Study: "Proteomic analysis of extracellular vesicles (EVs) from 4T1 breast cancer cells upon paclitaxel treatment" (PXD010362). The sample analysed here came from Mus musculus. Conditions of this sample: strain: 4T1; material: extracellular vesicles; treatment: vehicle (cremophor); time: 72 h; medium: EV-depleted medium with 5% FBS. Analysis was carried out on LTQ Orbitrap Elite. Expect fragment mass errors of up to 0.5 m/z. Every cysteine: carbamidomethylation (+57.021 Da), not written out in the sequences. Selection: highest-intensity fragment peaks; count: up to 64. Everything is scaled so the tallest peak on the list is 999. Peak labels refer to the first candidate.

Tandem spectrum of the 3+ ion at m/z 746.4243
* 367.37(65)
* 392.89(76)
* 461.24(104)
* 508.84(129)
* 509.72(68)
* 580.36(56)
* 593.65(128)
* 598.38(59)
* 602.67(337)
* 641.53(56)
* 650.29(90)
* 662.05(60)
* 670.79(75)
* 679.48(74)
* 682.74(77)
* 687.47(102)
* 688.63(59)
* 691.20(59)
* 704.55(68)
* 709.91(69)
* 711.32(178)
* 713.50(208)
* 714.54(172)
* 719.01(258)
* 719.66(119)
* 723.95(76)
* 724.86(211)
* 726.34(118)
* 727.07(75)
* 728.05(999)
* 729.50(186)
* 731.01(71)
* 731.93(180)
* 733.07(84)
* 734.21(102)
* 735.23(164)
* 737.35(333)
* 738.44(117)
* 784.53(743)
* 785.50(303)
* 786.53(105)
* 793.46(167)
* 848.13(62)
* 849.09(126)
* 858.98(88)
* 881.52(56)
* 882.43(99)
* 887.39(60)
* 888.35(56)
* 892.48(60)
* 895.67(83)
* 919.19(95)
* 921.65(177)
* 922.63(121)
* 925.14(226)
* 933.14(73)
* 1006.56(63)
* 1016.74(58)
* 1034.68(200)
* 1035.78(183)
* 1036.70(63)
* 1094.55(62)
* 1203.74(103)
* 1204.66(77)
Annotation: -
Top hit: unidentified
Neutral mass: 2236.251 Da